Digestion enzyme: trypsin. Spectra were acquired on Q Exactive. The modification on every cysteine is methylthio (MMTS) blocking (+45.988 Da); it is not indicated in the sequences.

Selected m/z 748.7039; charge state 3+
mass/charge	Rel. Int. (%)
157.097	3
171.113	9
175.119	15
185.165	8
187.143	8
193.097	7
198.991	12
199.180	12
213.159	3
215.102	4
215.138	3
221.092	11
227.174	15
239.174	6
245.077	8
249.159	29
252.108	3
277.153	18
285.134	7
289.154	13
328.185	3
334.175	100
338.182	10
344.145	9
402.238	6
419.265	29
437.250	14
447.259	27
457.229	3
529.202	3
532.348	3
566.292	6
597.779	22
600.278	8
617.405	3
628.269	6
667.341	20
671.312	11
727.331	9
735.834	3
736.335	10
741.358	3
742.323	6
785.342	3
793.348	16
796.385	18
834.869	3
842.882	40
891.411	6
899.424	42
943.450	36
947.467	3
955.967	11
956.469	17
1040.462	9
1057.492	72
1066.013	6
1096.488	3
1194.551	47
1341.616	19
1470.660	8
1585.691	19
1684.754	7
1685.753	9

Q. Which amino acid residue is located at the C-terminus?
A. That is arginine (R).

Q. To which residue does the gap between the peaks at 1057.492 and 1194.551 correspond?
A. It works out to 137.059, which fits histidine (H) (residue mass 137.059).

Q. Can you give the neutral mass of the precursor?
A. The calculation (m/z − 1.00728) × 3 returns 2243.090 Da.

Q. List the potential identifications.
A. LGYLIVDEFHNFETEVYR, 99%

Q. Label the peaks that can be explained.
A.
175.119,y1
338.182,y2
437.250,y3
566.292,y4
667.341,y5
796.385,y6
943.450,y7
1057.492,y8
1194.551,y9
597.779,y9^2
1341.616,y10
671.312,y10^2
1470.660,y11
735.834,y11^2
1585.691,y12
793.348,y12^2
1684.754,y13
842.882,y13^2
899.424,y14^2
955.967,y15^2
1066.013,y17^2
171.113,b2
334.175,b3
447.259,b4
1040.462,y8-NH3
419.265,a4
185.165,internal IV-CO
193.097,internal GY-CO
199.180,internal LI-CO
213.159,internal IV
215.102,internal VD
221.092,internal GY
227.174,internal LI
245.077,internal DE
249.159,internal YL-CO
252.108,internal HN
277.153,internal YL
285.134,internal FH
328.185,internal IVD
344.145,internal VDE
457.229,internal IVDE
529.202,internal DEFH
956.469,y15^2 isotope
1685.753,y13 isotope

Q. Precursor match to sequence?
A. Since the calculated m/z is 748.7039, the error works out to 0.0 ppm.

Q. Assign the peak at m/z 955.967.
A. It is y15^2 at m/z 955.967: the last 15 residues (LIVDEFHNFETEVYR), charge 2+.

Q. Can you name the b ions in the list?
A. b2, b3 and b4.